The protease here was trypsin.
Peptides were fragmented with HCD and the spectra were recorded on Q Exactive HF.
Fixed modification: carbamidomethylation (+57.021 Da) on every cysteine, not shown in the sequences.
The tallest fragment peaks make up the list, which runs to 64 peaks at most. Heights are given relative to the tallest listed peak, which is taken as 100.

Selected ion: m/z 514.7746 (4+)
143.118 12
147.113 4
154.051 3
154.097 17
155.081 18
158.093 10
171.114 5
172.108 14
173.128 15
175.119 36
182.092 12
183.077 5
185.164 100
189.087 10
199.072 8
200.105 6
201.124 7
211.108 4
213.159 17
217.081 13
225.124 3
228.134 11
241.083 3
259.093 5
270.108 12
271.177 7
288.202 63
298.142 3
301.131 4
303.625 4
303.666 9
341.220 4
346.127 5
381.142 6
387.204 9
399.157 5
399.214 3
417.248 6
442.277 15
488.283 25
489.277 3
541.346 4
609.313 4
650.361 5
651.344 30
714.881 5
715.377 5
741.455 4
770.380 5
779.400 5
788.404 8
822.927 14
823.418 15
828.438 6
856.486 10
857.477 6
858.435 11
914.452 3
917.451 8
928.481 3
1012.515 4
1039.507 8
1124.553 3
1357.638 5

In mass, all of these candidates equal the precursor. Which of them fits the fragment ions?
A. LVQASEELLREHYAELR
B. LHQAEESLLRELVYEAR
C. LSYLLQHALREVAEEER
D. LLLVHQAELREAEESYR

A
Matching the b and y ions to the spectrum gives 14 for A, 1 for B, 3 for C and 1 for D.

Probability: 99%
Explained peaks: 175.12 y1; 288.20 y2; 417.25 y3; 488.28 y4; 651.34 y5; 788.40 y6; 917.45 y7; 650.36 y10 2+; 714.88 y11 2+; 779.40 y12 2+; 822.93 y13 2+; 858.44 y14 2+; 213.16 b2; 341.22 b3; 158.09 y1-NH3; 271.18 y2-NH3; 185.16 a2; 172.11 int(QA-CO); 189.09 int(SE-CO); 199.07 int(SE-H2O); 200.11 int(QA); 217.08 int(SE); 228.13 int(VQ); 241.08 int(EE-H2O); 259.09 int(EE); 301.13 int(HY); 346.13 int(SEE); 715.38 y11 2+ isotope